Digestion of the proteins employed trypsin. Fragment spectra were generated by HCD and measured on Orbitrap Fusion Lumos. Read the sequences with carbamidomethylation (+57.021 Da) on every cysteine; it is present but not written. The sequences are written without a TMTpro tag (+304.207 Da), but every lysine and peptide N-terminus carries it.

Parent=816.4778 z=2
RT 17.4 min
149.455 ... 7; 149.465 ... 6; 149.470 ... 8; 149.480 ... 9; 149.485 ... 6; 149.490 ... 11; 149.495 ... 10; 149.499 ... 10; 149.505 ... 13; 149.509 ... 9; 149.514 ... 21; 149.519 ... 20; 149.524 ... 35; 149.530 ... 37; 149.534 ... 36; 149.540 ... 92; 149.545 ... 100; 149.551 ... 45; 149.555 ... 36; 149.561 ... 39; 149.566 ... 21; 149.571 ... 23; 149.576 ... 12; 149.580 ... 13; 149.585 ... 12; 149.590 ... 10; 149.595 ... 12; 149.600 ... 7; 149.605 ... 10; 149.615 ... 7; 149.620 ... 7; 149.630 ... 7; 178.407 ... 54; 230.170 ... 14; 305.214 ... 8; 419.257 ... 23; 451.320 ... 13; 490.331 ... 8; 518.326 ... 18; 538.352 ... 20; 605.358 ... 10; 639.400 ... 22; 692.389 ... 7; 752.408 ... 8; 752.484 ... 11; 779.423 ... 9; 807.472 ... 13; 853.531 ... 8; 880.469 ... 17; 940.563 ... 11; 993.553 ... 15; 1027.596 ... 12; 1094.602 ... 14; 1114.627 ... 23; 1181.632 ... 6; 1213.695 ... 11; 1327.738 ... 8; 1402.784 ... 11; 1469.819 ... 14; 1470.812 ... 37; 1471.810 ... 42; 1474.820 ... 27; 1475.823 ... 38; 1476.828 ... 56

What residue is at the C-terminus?
Lysine, symbol K.

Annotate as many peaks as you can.
y1 +K 451.320 | y2 +S 538.352 | y3 +T 639.400 | y4 +L 752.484 | y5 +T 853.531 | y6 +S 940.563 | y7 +S 1027.596 | y8 +S 1114.627 | y9 +V 1213.695 | b1 +N 419.257 | b2 +V 518.326 | b3 +S 605.358 | b4 +S 692.389 | b5 +S 779.423 | b6 +T 880.469 | b7 +L 993.553 | b8 +T 1094.602 | b9 +S 1181.632 | a2 490.331 | parent-H2O++ 807.472 | intact tag 305.214

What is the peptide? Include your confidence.
NVSSSTLTSK
Match confidence: 99%

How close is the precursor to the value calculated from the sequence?
That is an error of +1.4 ppm, since the calculated m/z is 816.4766.

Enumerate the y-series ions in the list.
y1, y2, y3, y4, y5, y6, y7, y8 and y9.

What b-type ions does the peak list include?
b1, b2, b3, b4, b5, b6, b7, b8 and b9.

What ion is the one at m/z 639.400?
It is y3 at m/z 639.400: the last 3 residues (TSK), charge 1+.